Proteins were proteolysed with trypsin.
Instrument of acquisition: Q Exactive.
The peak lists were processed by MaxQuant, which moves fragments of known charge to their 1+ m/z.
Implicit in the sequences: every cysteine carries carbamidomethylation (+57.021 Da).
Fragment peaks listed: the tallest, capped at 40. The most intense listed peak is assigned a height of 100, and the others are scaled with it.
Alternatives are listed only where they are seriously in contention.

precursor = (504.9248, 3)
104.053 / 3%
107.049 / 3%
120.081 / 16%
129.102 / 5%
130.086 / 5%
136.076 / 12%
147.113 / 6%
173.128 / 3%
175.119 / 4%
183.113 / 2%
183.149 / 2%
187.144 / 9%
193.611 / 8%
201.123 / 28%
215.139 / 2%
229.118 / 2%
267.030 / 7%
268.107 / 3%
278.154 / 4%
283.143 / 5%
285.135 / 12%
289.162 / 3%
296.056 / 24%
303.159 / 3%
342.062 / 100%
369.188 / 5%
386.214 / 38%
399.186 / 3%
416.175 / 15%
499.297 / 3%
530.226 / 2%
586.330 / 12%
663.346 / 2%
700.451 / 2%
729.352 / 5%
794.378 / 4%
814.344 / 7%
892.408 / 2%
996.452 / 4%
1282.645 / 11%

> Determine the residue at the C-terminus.
Arginine (R)

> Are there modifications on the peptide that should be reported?
None.

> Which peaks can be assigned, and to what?
175.119 y1, 289.162 y3, 386.214 y4, 193.611 y4²⁺, 499.297 y5, 586.330 y6, 285.135 b2, 416.175 b3, 369.188 y4-NH3, 996.452 b9-H2O, 399.186 internal PSVD, 104.053 M immonium, 120.081 F immonium

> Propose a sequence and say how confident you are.
FHMPSVDISLPGGR
Estimated confidence: almost certain
Not ruled out: none close

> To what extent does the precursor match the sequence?
The expected m/z is 504.9258, making the error -1.9 ppm.